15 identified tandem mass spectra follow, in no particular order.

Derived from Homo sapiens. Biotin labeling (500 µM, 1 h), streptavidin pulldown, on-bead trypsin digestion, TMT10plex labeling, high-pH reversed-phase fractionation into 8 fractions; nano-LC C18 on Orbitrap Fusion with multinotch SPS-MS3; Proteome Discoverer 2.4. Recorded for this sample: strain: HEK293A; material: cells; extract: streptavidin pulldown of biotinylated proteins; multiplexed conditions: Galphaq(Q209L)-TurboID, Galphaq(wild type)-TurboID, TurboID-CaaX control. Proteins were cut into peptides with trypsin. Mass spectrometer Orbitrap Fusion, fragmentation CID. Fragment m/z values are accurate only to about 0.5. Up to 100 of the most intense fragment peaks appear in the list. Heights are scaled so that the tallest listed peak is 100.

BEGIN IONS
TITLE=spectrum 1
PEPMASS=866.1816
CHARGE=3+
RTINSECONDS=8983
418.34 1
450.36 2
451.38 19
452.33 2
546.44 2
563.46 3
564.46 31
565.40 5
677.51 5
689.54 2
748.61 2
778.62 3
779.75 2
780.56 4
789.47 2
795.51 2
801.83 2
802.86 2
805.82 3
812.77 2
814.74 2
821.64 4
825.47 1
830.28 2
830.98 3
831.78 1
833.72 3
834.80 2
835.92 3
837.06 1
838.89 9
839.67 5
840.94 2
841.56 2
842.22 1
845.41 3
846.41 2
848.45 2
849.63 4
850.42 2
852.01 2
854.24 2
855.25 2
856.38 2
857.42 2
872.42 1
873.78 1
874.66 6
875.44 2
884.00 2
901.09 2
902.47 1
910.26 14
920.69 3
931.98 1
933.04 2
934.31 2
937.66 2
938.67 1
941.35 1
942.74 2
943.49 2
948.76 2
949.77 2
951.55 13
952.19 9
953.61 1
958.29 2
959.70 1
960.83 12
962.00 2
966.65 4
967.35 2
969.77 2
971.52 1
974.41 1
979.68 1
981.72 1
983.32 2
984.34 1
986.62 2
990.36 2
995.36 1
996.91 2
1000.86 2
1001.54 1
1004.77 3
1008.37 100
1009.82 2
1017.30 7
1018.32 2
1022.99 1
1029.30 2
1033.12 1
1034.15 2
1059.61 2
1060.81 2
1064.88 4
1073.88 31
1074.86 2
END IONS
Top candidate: (tmtpro)-IGC(cam)LLSGGLDSSLVAATLLK(tmtpro)
Probability: 0.90
Identified fragments:
451.38  y1
452.33  y1 isotope
564.46  y2
565.40  y2 isotope
677.51  y3
778.62  y4
779.75  y4 isotope
838.89  b14^2+
849.63  y5
874.66  b15^2+
910.26  b16^2+
920.69  y6
951.55  b17-H2O^2+
960.83  b17^2+
1008.37  b18-H2O^2+
1073.88  b19^2+

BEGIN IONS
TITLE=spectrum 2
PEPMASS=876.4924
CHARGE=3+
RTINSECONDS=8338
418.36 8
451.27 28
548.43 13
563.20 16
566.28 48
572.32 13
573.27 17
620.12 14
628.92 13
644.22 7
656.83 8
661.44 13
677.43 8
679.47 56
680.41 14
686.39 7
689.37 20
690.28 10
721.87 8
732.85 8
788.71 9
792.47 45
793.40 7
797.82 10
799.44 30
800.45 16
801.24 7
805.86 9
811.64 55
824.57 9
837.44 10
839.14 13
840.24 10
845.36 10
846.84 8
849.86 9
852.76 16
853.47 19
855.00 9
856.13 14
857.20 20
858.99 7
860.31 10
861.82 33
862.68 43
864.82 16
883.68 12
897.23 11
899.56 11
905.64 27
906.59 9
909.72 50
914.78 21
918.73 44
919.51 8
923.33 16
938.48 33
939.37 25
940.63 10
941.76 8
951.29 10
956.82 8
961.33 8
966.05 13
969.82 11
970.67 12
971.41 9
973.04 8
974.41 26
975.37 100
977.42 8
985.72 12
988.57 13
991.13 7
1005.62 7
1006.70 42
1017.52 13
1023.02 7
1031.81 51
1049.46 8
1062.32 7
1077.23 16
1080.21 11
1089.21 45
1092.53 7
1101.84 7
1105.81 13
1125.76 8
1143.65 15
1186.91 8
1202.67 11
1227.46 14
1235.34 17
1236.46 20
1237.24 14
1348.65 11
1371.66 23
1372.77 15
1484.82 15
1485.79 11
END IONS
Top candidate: (tmtpro)-LGPNLPC(cam)EADIHTLILDK(tmtpro)
Probability: 0.99
Identified fragments:
418.36  b1
451.27  y1
566.28  y2
572.32  b3
628.92  b9^2+ or y8^2+
679.47  y3
680.41  y3 isotope
721.87  y10^2+
792.47  y4
793.40  y4 isotope
799.44  b5
800.45  b5 isotope
811.64  b12^2+
861.82  b13^2+
905.64  y5
906.59  y5 isotope
909.72  b14-H2O^2+
918.73  b14^2+
971.41  y14^2+
975.37  b15^2+
988.57  y6-H2O
1006.70  y6
1031.81  b16^2+
1077.23  y16^2+
1080.21  b17-H2O^2+
1089.21  b17^2+
1105.81  y17^2+
1125.76  y7-H2O
1143.65  y7
1371.66  b10
1372.77  b10 isotope
1484.82  b11
1485.79  b11 isotope

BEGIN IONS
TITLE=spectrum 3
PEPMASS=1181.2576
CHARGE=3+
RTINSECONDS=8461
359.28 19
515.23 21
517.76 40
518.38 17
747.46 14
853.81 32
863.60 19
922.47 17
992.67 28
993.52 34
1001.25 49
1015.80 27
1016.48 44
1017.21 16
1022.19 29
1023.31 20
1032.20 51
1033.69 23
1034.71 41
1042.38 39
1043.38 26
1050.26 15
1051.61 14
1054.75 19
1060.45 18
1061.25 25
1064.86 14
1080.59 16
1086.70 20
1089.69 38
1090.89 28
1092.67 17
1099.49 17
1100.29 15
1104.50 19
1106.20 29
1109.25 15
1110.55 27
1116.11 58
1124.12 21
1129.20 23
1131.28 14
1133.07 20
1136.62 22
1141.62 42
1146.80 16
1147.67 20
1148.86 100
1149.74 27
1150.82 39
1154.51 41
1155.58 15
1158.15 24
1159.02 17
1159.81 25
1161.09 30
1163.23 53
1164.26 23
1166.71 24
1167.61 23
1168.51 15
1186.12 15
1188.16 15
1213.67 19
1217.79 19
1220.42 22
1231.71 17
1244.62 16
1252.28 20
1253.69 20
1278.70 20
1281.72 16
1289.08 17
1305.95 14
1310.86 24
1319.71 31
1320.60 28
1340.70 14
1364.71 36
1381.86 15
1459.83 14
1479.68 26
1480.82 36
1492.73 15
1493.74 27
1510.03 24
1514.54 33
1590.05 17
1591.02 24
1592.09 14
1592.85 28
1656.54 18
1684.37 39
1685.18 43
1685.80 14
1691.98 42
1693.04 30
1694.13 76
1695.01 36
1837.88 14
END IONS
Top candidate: (tmtpro)-PSASC(cam)DTLLDDIEDIVSQEDSK(tmtpro)PQDR
Probability: 0.99
Identified fragments:
515.23  y4
517.76  y6^2+
747.46  y10^2+
922.47  b6
1032.20  y15^2+
1034.71  y6
1089.69  y16^2+
1136.62  b8
1188.16  b19-H2O^2+
1231.71  b9-H2O
1278.70  y8
1310.86  y20^2+
1364.71  b10
1479.68  b11
1493.74  y10
1514.54  b22^2+
1592.85  y11 or b12
1684.37  b25^2+

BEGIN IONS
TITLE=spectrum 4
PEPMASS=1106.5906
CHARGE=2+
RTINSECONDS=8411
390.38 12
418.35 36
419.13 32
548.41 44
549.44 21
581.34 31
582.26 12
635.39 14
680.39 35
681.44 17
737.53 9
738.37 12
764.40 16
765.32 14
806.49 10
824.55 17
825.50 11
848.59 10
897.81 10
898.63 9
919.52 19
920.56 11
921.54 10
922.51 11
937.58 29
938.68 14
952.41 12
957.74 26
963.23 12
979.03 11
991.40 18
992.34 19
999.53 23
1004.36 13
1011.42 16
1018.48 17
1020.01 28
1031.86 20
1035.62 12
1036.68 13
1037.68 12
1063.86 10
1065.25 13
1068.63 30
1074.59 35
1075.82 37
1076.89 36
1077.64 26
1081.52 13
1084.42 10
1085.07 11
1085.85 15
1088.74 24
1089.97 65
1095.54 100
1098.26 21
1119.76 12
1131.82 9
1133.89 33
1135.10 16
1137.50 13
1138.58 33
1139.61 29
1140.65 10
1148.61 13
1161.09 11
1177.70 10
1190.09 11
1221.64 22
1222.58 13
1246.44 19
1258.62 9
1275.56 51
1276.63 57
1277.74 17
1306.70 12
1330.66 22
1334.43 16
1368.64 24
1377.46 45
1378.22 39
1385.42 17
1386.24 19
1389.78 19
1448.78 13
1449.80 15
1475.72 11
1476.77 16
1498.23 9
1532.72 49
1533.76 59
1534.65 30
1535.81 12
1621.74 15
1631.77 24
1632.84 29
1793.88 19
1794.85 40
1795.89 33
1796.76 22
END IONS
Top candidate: (tmtpro)-LYVGSLHFNITEDMLR
Probability: 0.99
Identified fragments:
418.35  b1
581.34  b2
582.26  b2 isotope
680.39  b3
681.44  b3 isotope
737.53  b4
738.37  y12^2+
764.40  y6
806.49  b5-H2O
824.55  b5
825.50  b5 isotope
919.52  b6-H2O
920.56  b6-H2O isotope
937.58  b6
938.68  b6 isotope
991.40  y8
1074.59  b7
1138.58  y9
1139.61  y9 isotope
1221.64  b8
1222.58  b8 isotope
1275.56  y10
1448.78  b10
1475.72  y12
1532.72  y13
1631.77  y14
1632.84  y14 isotope
1793.88  b13
1794.85  y15
1795.89  y15 isotope

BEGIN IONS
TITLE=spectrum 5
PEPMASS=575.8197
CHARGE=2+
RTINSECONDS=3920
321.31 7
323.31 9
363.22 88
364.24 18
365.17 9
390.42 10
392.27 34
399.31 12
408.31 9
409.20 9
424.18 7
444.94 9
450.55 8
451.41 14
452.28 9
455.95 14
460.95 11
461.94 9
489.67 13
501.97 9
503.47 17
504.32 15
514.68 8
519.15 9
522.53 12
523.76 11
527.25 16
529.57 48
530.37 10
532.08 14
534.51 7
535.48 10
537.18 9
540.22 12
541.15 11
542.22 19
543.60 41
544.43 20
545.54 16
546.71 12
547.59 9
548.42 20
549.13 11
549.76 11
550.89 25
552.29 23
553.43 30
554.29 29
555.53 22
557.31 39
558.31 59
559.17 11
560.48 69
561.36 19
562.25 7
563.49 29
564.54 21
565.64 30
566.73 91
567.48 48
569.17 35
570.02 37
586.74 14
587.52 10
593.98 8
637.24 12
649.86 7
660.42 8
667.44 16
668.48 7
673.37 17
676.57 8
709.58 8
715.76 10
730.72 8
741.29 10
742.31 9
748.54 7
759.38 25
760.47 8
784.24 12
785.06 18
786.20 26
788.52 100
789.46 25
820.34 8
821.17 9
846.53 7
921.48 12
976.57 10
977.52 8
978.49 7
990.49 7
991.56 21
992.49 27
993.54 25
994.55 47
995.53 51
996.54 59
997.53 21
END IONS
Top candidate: (tmtpro)-SPAIDSTR
Probability: 0.95
Identified fragments:
363.22  y3
392.27  b1
560.48  b3
561.36  b3 isotope
566.73  precursor-H2O^2+
673.37  b4
759.38  y7
760.47  y7 isotope
788.52  b5
789.46  b5 isotope
976.57  b7
977.52  b7 isotope

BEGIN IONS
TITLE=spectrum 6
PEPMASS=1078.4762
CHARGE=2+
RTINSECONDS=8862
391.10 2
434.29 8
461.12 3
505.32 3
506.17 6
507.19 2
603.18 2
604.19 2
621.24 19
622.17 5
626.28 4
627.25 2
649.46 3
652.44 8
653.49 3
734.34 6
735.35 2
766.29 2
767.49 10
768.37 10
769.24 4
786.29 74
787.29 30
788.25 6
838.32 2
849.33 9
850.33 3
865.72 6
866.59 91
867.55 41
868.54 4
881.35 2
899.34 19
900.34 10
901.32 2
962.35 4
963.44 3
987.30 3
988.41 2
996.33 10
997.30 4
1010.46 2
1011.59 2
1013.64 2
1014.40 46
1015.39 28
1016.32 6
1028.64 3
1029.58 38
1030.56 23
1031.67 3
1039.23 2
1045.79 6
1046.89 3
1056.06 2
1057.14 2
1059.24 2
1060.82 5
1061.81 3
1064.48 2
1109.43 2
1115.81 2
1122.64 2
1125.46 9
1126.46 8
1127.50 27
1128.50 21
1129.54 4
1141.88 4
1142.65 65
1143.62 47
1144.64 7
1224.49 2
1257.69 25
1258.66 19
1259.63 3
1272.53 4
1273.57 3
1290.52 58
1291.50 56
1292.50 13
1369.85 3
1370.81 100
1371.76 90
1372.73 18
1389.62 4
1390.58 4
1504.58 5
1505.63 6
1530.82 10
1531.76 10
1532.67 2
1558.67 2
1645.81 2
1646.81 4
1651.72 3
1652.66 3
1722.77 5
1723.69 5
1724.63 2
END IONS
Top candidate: (tmtpro)-EAFDVYLDIC(cam)DDDDF
Probability: 0.99
Identified fragments:
434.29  b1
505.32  b2
626.28  y5
627.25  y5 isotope
652.44  b3
653.49  b3 isotope
767.49  b4
786.29  y6
787.29  y6 isotope
866.59  b5
867.55  b5 isotope
881.35  y7-H2O
899.34  y7
900.34  y7 isotope
996.33  y8-H2O
997.30  y8-H2O isotope
1014.40  y8
1015.39  y8 isotope
1029.58  b6
1030.56  b6 isotope
1109.43  y9-H2O
1127.50  y9
1128.50  y9 isotope
1142.65  b7
1143.62  b7 isotope
1257.69  b8
1258.66  b8 isotope
1272.53  y10-H2O
1273.57  y10-H2O isotope
1290.52  y10
1291.50  y10 isotope
1370.81  b9
1371.76  b9 isotope
1389.62  y11
1390.58  y11 isotope
1504.58  y12
1505.63  y12 isotope
1530.82  b10
1531.76  b10 isotope
1645.81  b11
1651.72  y13
1652.66  y13 isotope
1722.77  y14
1723.69  y14 isotope

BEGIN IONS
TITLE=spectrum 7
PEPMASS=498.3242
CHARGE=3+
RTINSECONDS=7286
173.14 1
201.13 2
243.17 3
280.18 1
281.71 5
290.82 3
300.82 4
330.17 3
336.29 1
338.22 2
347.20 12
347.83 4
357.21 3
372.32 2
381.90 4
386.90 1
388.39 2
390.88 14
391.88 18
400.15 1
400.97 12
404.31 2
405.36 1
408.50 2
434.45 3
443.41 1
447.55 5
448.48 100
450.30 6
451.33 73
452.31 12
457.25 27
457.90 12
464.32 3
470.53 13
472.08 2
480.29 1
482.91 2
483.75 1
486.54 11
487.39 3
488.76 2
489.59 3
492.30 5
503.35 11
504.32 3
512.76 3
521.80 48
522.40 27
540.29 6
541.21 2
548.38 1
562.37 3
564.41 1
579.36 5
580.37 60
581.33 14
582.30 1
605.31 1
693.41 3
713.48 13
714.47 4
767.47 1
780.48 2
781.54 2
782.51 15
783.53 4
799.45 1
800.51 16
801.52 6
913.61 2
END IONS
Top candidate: (tmtpro)-VVPLSLEK(tmtpro)
Probability: 0.99
Identified fragments:
290.82  y2^2+
347.20  y3^2+
357.21  b4^2+
390.88  y4^2+
391.88  b5-H2O^2+
400.97  b5^2+
404.31  b1
448.48  b6-H2O^2+
451.33  y1
452.31  y1 isotope
457.25  b6^2+
503.35  b2
504.32  b2 isotope
521.80  b7^2+
562.37  y2-H2O
580.37  y2
581.33  y2 isotope
693.41  y3
713.48  b4
714.47  b4 isotope
780.48  y4
782.51  b5-H2O
783.53  b5-H2O isotope
800.51  b5
801.52  b5 isotope
913.61  b6

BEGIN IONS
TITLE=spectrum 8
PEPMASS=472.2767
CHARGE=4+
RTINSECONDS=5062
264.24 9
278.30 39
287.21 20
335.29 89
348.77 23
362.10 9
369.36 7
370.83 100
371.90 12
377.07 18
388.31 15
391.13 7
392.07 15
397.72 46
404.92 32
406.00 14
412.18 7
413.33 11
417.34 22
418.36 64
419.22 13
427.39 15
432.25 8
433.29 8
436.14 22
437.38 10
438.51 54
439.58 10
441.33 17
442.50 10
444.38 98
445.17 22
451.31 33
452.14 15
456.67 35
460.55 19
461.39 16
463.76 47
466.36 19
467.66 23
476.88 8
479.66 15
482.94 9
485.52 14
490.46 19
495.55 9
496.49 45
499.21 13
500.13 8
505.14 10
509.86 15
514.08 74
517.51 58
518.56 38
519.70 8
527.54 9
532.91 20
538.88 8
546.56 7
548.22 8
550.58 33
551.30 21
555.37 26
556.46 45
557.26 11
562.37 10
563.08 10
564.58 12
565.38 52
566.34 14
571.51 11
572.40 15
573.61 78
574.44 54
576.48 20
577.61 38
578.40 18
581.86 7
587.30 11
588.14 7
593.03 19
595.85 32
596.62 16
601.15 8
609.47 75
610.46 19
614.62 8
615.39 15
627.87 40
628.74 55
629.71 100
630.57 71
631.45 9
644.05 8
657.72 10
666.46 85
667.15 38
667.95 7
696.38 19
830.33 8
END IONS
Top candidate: (tmtpro)-IHNAITVHMNK(tmtpro)
Probability: 0.99
Identified fragments:
278.30  b2^2+
335.29  b3^2+
370.83  b4^2+
418.36  b1
419.22  b1 isotope
427.39  b5^2+
451.31  y1
517.51  y6^2+
555.37  b2
565.38  y2
566.34  y2 isotope
595.85  b8^2+
609.47  y8^2+
666.46  y9^2+
696.38  y3

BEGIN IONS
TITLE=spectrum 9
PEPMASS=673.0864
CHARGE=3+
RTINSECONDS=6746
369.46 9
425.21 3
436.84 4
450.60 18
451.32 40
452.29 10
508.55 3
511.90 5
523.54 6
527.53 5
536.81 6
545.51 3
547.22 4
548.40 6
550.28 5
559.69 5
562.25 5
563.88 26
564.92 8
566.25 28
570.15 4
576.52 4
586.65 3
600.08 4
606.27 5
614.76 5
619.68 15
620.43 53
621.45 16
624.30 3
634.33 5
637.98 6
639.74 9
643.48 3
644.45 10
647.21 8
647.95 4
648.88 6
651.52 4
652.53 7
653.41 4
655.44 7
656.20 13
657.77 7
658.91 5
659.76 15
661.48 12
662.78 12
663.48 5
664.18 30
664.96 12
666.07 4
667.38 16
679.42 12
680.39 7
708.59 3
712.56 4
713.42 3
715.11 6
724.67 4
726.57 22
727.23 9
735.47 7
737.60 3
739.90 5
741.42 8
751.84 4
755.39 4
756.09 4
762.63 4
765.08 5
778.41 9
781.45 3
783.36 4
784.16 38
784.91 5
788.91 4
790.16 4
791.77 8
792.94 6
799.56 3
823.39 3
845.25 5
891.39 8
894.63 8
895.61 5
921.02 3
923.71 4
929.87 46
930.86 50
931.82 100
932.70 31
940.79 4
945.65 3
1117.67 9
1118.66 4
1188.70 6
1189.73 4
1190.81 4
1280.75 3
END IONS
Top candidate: (tmtpro)-K(tmtpro)YPELVLDK(tmtpro)
Probability: 0.99
Identified fragments:
369.46  b1^2+
451.32  y1
452.29  y1 isotope
563.88  b4^2+
566.25  y2
620.43  b5^2+
667.38  precursor-H2O^3+
679.42  y3
680.39  y3 isotope
726.57  b7^2+
737.60  b1
778.41  y4
784.16  b8^2+
891.39  y5
1117.67  y7
1118.66  y7 isotope
1280.75  y8

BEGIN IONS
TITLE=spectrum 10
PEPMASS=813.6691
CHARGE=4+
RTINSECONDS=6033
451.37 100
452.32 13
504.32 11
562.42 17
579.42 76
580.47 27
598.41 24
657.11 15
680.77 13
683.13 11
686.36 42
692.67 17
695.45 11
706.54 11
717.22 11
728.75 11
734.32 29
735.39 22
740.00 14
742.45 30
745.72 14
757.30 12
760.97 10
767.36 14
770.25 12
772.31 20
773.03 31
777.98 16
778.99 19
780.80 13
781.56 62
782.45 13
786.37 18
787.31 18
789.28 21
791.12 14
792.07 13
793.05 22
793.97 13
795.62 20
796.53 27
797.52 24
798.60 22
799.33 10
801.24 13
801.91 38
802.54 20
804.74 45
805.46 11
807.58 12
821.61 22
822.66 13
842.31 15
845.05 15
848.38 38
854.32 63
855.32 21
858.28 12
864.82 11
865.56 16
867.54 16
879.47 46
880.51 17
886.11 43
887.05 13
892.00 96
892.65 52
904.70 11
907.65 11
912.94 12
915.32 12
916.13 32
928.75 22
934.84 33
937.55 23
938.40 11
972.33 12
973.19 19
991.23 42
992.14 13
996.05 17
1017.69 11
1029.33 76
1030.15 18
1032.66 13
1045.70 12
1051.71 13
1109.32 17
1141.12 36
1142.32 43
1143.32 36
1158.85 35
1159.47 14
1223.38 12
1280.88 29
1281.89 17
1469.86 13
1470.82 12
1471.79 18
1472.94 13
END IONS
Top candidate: (tmtpro)-K(tmtpro)ENEDENSSSTNLC(cam)VEDLQK(tmtpro)
Probability: 0.99
Identified fragments:
451.37  y1
452.32  y1 isotope
579.42  y2
580.47  y2 isotope
777.98  b8^2+
807.58  y4
821.61  b9^2+
1029.33  b13^2+
1109.32  b14^2+
1158.85  b15^2+
1223.38  b16^2+
1280.88  b17^2+

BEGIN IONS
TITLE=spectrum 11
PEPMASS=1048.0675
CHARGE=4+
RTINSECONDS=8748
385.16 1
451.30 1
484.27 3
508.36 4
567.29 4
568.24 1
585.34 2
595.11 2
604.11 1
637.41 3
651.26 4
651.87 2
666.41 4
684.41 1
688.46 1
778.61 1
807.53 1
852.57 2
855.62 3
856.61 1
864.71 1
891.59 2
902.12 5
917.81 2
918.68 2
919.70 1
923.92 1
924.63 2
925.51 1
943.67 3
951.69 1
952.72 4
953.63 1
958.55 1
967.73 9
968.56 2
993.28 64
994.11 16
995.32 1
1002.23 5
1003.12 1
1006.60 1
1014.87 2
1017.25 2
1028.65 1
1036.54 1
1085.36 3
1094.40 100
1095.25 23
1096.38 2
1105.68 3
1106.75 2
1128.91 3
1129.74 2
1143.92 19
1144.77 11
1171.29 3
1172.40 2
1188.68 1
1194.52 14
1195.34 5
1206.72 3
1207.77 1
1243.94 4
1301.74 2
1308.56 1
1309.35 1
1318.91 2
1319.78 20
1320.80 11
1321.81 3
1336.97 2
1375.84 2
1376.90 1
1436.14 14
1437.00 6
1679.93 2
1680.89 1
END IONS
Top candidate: (tmtpro)-GEETGIDVTLPTGEVTVPGVSGDVSLPEIATGGLEGK(tmtpro)
Probability: 0.99
Identified fragments:
508.36  y2
637.41  y3
891.59  b6
967.73  y17^2+
993.28  b17-H2O^2+
1085.36  y20-H2O^2+
1094.40  y20^2+
1105.68  b8
1106.75  b8 isotope
1128.91  b20^2+
1143.92  y21^2+
1194.52  y22^2+
1206.72  b9
1207.77  b9 isotope
1243.94  y23^2+
1319.78  b10
1320.80  b10 isotope
1436.14  y27^2+

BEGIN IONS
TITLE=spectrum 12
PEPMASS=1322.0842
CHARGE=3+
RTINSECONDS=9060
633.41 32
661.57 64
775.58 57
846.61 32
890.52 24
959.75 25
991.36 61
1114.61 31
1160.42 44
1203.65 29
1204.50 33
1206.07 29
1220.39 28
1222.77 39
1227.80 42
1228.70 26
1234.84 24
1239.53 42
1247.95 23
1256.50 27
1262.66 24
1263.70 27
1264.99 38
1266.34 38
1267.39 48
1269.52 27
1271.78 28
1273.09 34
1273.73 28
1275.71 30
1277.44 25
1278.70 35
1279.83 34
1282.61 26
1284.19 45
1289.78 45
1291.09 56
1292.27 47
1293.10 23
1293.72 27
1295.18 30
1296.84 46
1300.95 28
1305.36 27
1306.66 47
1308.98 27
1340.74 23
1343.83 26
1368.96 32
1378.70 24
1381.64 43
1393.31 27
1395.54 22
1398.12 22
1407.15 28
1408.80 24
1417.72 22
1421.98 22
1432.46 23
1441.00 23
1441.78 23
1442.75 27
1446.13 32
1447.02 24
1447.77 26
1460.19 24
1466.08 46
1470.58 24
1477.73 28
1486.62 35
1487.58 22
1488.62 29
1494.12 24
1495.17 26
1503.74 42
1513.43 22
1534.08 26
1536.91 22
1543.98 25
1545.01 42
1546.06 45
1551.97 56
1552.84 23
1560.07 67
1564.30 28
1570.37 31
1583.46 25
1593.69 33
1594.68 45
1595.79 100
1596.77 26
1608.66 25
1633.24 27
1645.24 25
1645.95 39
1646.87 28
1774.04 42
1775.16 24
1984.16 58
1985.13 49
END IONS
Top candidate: (tmtpro)-LQPPSGTELSPFSPIQPPAAITQVMLLANPLK(tmtpro)
Probability: 0.90
Identified fragments:
661.57  y3
775.58  y4
846.61  y5
959.75  y6
991.36  y16^2+
1114.61  b8
1160.42  y19^2+
1203.65  y8 or y20^2+
1227.80  b9
1228.70  b9 isotope
1277.44  y21^2+
1296.84  b10-H2O
1381.64  b24^2+
1503.74  b26^2+
1560.07  b27^2+
1595.79  b28^2+
1645.24  y12
1645.95  b13
1646.87  b13 isotope
1774.04  y31^2+
1984.16  b16
1985.13  b16 isotope

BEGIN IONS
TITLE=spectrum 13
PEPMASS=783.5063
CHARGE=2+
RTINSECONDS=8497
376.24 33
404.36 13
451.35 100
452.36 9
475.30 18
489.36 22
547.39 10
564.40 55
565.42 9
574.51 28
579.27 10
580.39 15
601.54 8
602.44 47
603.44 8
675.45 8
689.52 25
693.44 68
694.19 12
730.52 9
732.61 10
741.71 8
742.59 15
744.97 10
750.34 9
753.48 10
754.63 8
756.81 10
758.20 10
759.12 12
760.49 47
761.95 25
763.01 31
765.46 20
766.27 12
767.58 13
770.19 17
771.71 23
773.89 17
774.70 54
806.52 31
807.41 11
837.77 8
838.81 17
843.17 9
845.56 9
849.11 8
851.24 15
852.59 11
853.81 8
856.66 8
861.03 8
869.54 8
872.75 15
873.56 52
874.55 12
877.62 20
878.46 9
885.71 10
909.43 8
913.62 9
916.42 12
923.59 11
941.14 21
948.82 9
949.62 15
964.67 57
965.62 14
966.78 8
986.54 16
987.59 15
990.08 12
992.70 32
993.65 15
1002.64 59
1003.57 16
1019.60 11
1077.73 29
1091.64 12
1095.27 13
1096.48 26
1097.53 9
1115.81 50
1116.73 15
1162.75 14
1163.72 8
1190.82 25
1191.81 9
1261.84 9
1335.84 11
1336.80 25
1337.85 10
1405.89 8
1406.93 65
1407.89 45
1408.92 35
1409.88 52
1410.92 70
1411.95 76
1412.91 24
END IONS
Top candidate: (tmtpro)-ALLSALELK(tmtpro)
Probability: 0.99
Identified fragments:
376.24  b1
451.35  y1
452.36  y1 isotope
489.36  b2
547.39  y2-NH3
564.40  y2
565.42  y2 isotope
574.51  a3
602.44  b3
603.44  b3 isotope
675.45  y3-H2O
689.52  b4
693.44  y3
742.59  b5-H2O
760.49  b5
774.70  precursor-H2O^2+
806.52  y4
807.41  y4 isotope
856.66  b6-NH3
873.56  b6
874.55  b6 isotope
877.62  y5
878.46  y5 isotope
964.67  y6
965.62  y6 isotope
1002.64  b7
1003.57  b7 isotope
1077.73  y7
1115.81  b8
1116.73  b8 isotope
1190.82  y8
1191.81  y8 isotope

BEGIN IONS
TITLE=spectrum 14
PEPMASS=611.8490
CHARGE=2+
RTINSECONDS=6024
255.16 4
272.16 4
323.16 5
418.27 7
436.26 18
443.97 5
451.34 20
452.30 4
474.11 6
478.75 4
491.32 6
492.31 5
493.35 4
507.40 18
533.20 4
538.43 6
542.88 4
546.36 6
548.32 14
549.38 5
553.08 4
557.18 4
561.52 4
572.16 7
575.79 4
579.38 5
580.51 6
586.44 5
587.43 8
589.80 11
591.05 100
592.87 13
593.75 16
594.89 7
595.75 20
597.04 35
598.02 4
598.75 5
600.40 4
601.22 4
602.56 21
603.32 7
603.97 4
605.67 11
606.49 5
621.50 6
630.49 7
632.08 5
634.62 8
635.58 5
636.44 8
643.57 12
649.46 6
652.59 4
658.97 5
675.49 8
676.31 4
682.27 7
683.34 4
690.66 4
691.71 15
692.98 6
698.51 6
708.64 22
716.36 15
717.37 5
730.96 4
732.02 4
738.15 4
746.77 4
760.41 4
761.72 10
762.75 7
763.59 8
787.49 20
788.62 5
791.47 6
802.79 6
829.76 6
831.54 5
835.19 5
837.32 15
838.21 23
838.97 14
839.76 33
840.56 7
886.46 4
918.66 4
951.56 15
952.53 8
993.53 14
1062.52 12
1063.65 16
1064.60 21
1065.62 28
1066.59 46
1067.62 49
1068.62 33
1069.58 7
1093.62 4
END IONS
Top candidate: (tmtpro)-MAPAYLPR
Probability: 0.90
Identified fragments:
255.16  y2-NH3
272.16  y2
436.26  b1
507.40  b2
548.32  y4
549.38  y4 isotope
586.44  b3-H2O
675.49  b4
676.31  b4 isotope
716.36  y6
717.37  y6 isotope
787.49  y7
788.62  y7 isotope
951.56  b6
952.53  b6 isotope

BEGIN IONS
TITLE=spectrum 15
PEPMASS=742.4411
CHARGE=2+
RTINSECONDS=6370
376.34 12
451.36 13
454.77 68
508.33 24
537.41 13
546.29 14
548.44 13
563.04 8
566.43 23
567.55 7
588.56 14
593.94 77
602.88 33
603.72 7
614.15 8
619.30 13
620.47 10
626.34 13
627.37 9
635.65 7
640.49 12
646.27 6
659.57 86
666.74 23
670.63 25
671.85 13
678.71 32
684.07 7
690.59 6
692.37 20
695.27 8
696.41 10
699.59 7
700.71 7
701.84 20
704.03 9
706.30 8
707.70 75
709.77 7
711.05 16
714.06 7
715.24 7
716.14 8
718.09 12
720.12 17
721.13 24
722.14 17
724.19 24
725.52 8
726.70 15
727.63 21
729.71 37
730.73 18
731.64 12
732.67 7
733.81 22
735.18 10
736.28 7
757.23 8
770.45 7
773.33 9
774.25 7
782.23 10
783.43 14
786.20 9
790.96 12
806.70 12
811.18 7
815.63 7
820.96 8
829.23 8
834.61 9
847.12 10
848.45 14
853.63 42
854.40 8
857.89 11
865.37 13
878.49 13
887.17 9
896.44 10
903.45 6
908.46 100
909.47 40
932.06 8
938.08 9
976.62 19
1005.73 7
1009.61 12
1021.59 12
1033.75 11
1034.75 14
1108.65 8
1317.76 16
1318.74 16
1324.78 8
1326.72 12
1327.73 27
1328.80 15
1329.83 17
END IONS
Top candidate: (tmtpro)-AVLLC(cam)DGK(tmtpro)
Probability: 0.90
Identified fragments:
376.34  b1
451.36  y1
508.33  y2
588.56  b3
733.81  precursor-H2O^2+
783.43  y4
896.44  y5
976.62  b6
1005.73  a7
1009.61  y6
1033.75  b7
1108.65  y7